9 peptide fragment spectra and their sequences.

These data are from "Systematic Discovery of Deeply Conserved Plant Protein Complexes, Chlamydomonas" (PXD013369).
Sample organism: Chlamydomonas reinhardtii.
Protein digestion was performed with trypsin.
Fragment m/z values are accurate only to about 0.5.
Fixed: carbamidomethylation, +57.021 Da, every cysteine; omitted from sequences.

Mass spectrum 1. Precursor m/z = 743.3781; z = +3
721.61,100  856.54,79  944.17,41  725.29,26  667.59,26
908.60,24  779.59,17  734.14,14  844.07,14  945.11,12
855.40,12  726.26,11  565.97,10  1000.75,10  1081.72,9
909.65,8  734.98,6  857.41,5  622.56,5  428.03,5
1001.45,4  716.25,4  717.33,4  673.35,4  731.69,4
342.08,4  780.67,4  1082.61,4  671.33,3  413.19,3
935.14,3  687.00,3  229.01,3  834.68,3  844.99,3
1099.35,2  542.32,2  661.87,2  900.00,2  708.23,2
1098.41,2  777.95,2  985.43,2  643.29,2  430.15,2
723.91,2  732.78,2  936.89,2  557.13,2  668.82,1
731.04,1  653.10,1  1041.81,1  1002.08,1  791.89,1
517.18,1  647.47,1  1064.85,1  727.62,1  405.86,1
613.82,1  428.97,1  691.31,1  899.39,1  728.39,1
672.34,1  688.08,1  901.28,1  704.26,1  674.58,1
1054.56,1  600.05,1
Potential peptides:
1) DLLAEEGQELPHDLAAELHK - 99%
Fragment assignments:
ion	m/z
b2	229.01
b3	342.08
b4	413.19
b5	542.32
y10 2+	565.97
y11 2+	622.56
b6	671.33
b6 M+1	672.34
y12 2+	687.00
y14 2+	779.59
y15 2+	844.07
b8	856.54
b8 M+1	857.41
y16 2+	908.60
y17-H2O 2+	935.14
y17 2+	944.17
y18 2+	1000.75

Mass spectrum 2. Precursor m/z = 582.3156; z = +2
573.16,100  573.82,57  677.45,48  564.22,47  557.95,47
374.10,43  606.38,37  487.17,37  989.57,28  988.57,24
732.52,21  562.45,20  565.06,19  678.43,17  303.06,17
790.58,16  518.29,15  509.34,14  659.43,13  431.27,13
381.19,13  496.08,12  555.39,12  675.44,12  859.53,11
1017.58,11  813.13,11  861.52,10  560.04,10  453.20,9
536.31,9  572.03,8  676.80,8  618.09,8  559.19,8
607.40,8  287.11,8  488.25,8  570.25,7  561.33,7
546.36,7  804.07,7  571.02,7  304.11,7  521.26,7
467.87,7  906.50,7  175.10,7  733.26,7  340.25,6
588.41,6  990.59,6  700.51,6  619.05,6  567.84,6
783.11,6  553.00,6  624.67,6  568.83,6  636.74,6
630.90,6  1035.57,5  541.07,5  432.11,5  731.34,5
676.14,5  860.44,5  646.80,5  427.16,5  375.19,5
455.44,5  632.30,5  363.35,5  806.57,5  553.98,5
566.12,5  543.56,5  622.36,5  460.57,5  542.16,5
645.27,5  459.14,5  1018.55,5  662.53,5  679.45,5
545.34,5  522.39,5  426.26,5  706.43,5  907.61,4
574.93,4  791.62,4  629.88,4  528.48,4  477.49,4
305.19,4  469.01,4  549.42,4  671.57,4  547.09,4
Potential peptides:
1) (+42.01)-MEAIAPKPHK - 99%
Fragment assignments:
ion	m/z
b2	303.06
b3	374.10
b3 M+1	375.19
y3	381.19
y8 2+	431.27
a4	459.14
b4	487.17
b4 M+1	488.25
y4	509.34
prec-H2O 2+	573.16
y5	606.38
y5 M+1	607.40
y6	677.45
y6 M+1	678.43
y7	790.58
y7 M+1	791.62
y8	861.52
b9	1017.58
b9 M+1	1018.55

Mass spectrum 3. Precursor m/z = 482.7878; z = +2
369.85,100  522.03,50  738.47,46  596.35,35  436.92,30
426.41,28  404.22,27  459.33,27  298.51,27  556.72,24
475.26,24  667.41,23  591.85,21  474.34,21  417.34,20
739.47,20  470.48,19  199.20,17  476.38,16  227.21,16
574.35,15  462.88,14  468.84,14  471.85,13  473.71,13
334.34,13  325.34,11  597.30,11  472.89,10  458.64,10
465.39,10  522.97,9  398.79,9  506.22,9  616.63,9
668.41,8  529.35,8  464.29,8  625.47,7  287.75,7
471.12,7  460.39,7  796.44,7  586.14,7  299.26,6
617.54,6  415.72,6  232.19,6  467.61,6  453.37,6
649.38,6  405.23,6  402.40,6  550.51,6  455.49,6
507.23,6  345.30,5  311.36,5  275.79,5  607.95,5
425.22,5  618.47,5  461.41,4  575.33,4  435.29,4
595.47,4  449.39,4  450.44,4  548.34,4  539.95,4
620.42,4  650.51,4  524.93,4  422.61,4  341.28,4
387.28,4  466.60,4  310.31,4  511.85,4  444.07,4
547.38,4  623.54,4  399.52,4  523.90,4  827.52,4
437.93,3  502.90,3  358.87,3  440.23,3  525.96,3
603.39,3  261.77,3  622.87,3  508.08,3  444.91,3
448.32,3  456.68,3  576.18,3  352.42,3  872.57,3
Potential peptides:
1) LLAAHNLGR - 99%
Fragment assignments:
ion	m/z
a2	199.20
b2	227.21
y2	232.19
y6 2+	334.34
y3	345.30
y7 2+	369.85
y8 2+	426.41
y4	459.33
y4 M+1	460.39
prec-H2O 2+	473.71
b5	506.22
y5	596.35
y5 M+1	597.30
b6-NH3	603.39
b6	620.42
y6	667.41
y6 M+1	668.41
y7	738.47
y7 M+1	739.47

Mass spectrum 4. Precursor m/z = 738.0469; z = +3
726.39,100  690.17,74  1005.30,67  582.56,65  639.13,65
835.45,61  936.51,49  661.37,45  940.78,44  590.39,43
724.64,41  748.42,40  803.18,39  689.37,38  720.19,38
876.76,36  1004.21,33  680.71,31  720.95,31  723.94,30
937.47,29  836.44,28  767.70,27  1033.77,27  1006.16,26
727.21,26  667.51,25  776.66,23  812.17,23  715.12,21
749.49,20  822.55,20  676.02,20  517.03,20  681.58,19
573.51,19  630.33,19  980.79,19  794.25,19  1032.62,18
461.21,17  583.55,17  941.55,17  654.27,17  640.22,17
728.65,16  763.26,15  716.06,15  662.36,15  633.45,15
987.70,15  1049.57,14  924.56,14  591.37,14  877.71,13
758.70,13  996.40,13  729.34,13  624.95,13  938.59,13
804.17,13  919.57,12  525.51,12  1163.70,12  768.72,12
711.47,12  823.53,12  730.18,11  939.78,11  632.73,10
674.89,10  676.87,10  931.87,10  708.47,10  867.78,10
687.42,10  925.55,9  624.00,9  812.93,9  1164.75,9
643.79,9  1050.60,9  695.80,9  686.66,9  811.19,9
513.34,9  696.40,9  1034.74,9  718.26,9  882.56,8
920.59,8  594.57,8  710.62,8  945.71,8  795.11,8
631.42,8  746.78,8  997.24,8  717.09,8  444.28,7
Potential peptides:
1) LNTAHTALPLMLTSSAEQEGK - 99%
Fragment assignments:
ion	m/z
y4-NH3	444.28
y4	461.21
b10 2+	517.03
y10 2+	525.51
b11 2+	582.56
y5	590.39
y5 M+1	591.37
b12 2+	639.13
y6	661.37
y6 M+1	662.36
b13 2+	689.37
y7	748.42
y7 M+1	749.49
b15 2+	776.66
b16-H2O 2+	803.18
b16 2+	812.17
b8	822.55
b8 M+1	823.53
y8	835.45
y8 M+1	836.44
b17 2+	876.76
b9	919.57
b9 M+1	920.59
y9	936.51
y9 M+1	937.47
b18 2+	940.78
b19 2+	1005.30
b10	1032.62
b20 2+	1033.77
y10	1049.57
y10 M+1	1050.60
b11	1163.70
b11 M+1	1164.75

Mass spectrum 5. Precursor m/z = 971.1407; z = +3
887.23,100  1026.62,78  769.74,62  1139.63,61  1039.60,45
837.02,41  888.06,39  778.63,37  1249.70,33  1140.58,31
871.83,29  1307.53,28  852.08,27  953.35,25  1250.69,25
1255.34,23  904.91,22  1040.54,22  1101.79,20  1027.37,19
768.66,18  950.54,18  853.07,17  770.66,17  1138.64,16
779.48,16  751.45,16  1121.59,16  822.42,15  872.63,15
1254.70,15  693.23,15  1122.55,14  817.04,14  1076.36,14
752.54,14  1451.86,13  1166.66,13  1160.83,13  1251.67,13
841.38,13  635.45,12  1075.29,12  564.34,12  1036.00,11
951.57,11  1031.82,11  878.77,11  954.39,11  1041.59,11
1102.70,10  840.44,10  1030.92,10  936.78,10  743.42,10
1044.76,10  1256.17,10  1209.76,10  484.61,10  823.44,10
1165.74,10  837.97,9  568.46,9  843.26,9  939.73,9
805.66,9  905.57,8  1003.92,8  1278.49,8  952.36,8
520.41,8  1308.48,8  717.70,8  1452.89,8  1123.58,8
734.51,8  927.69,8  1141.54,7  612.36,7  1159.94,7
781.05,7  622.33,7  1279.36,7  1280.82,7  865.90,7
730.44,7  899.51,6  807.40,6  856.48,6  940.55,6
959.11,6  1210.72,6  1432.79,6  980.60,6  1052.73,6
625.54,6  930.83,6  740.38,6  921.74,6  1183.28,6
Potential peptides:
1) QAVGPQEDQGEPPVAGAAAVAPGAMAGHEAK - 99%
Fragment assignments:
ion	m/z
y11 2+	520.41
b6-NH3	564.34
y6	612.36
y17 2+	740.38
y7	743.42
b18 2+	852.08
y20 2+	887.23
y10-H2O	950.54
y11	1039.60
y11 M+1	1040.54
y24 2+	1101.79
b11-H2O or y12-NH3	1121.59
y12	1138.64
b11	1139.63
b11 M+1	1140.58
y13	1209.76
y13 M+1	1210.72
y14	1280.82
y28 2+	1307.53
b14	1432.79

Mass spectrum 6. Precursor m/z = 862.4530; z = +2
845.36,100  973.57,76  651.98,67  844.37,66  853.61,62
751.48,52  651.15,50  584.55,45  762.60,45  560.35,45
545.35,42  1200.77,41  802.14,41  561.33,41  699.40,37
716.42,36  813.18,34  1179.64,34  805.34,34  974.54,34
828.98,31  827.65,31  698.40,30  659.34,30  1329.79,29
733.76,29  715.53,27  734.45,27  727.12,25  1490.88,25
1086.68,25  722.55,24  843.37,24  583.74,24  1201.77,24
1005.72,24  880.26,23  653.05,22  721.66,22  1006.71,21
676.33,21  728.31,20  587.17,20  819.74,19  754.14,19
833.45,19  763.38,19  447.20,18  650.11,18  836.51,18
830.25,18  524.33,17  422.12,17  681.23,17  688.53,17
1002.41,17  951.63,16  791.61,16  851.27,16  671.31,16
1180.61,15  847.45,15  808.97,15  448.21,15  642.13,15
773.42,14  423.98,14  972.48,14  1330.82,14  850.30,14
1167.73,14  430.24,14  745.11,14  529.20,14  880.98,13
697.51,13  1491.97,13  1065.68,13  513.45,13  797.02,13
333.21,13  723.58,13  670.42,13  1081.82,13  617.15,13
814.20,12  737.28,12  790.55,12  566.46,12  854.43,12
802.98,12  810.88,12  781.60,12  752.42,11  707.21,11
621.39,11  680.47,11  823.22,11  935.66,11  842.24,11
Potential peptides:
1) VTGHENLLSNNPTLSK - 99%
Fragment assignments:
ion	m/z
b5	524.33
y5	545.35
b6-NH3	621.39
y6	659.34
b7	751.48
b7 M+1	752.42
y14 2+	762.60
y7	773.42
y15 2+	813.18
b8-NH3	847.45
prec-H2O 2+	853.61
b9	951.63
y9	973.57
y9 M+1	974.54
b10	1065.68
y10	1086.68
b11	1179.64
b11 M+1	1180.61
y11	1200.77
y11 M+1	1201.77
y12	1329.79
y12 M+1	1330.82
b14	1490.88
b14 M+1	1491.97

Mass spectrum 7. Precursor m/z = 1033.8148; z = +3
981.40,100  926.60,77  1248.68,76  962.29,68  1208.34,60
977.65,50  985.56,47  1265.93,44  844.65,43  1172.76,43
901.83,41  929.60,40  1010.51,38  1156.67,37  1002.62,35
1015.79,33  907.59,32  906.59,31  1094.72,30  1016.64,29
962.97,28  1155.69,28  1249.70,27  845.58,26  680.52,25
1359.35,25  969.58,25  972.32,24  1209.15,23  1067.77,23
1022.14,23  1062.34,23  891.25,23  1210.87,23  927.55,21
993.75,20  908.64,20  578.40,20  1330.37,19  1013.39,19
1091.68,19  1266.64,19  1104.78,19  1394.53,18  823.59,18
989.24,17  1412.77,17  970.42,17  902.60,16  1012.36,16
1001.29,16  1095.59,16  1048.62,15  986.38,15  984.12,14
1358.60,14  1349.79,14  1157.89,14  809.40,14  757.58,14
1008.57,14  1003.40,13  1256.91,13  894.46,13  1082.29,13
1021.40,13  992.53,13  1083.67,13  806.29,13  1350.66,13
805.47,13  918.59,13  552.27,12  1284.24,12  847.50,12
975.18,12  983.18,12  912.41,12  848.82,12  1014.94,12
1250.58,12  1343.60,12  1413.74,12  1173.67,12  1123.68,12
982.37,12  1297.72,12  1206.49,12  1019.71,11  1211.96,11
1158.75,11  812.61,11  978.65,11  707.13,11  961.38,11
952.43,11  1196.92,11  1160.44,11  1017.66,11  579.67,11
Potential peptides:
1) ASGPAGEDAGVKGAEDRPADAEAPAEGAGSFGGK - 90%
Fragment assignments:
ion	m/z
y6 or b7-H2O	552.27
y8	680.52
b16 2+	707.13
y9	809.40
y18 2+	844.65
y19 2+	901.83
y29 3+	906.59
b11	912.41
b20 2+	926.60
b21 2+	962.29
y11	977.65
y11 M+1	978.65
y32 3+	981.40
b33 3+	985.56
y33 3+	1010.51
y12	1048.62
b23 2+	1062.34
y23 2+	1094.72
y25 2+	1172.76
y26 2+	1208.34
b26 2+	1210.87
y14	1248.68
y14 M+1	1249.70
y27 2+	1265.93
b15	1297.72
y28 2+	1330.37
y30 2+	1394.53
b16	1412.77
b16 M+1	1413.74

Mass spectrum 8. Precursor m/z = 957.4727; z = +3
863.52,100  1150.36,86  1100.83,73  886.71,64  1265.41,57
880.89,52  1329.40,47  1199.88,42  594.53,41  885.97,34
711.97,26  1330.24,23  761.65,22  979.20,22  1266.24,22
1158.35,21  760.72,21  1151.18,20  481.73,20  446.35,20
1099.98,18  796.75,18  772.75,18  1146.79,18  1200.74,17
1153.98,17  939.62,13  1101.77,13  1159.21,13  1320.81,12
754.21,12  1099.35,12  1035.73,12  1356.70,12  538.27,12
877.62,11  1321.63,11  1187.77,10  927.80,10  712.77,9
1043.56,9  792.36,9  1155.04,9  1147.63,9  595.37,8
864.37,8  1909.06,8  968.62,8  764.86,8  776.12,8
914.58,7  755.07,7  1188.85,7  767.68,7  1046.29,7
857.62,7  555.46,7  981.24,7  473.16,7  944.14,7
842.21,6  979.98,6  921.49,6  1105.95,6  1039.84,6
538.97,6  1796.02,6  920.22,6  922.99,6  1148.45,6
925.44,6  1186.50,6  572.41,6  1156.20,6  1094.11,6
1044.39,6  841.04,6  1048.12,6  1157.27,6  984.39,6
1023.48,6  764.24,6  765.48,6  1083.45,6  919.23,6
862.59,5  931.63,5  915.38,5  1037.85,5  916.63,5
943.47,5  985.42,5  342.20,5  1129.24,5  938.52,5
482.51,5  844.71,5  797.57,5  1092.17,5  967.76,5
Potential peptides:
1) NVQMVVNEADGYQPHIIAPENGYRR - 99%
Fragment assignments:
ion	m/z
b3	342.20
y7 2+	446.35
b4	473.16
y8 2+	481.73
y9 2+	538.27
b5	572.41
y12 2+	711.97
y13 2+	776.12
y14 2+	857.62
y15 2+	885.97
b8	914.58
b8 M+1	915.38
y16 2+	943.47
y17 2+	979.20
y18 2+	1043.56
b10-NH3	1083.45
y19 2+	1100.83
y20 2+	1150.36
y21 2+	1199.88
y22 2+	1265.41
y23 2+	1329.40
b16	1796.02
b17	1909.06

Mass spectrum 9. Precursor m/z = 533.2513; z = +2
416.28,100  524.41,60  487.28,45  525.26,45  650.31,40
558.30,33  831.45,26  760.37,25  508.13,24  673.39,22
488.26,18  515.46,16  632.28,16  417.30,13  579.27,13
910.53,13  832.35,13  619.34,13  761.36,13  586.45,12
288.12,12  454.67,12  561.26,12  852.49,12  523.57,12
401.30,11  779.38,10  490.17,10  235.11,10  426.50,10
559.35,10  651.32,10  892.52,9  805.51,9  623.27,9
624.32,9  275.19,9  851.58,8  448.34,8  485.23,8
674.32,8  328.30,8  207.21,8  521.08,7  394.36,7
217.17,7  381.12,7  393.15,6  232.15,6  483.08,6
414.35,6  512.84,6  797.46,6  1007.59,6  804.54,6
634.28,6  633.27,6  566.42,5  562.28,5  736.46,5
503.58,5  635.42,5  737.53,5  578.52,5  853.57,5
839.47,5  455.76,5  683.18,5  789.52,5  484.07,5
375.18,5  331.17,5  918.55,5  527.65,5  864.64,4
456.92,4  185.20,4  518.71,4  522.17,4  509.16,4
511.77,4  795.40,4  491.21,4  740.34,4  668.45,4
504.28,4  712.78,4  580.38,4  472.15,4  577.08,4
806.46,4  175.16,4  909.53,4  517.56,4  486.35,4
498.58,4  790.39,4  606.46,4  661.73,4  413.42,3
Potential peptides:
1) FSASDAAPSGR - 99%
Fragment assignments:
ion	m/z
y1	175.16
a2	207.21
b2-H2O	217.17
y2	232.15
b2	235.11
b3-H2O	288.12
b4-H2O	375.18
b4	393.15
y4	416.28
y4 M+1	417.30
y5	487.28
y5 M+1	488.26
b5-H2O	490.17
b5-H2O M+1	491.21
b5	508.13
b5 M+1	509.16
prec-H2O 2+	524.41
y6	558.30
y6 M+1	559.35
b6-H2O	561.26
b6-H2O M+1	562.28
b6	579.27
b6 M+1	580.38
b7-H2O	632.28
b7-H2O M+1	633.27
b7	650.31
b7 M+1	651.32
y7	673.39
y7 M+1	674.32
y8	760.37
y8 M+1	761.36
y9	831.45
y9 M+1	832.35
y10	918.55